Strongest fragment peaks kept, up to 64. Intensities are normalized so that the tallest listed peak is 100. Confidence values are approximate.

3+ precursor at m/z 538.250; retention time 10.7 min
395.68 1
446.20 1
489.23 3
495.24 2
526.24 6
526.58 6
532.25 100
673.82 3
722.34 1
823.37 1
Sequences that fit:
#1 EHERTHTGEKPYE (probable)
Modifications: none
Theoretical neutral mass: 1611.7277 Da
Matched intensity: 88%
Matched peaks: 532.25 (prec-H2O+++); 673.82 (y11++); 495.24 (y12+++); 395.68 (b6++); 823.37 (y7); 446.20 (b7++); 722.34 (y6)

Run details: Recorded for this sample: run type: standard. Note that fragmentation was by HCD. Material: synthetic peptides.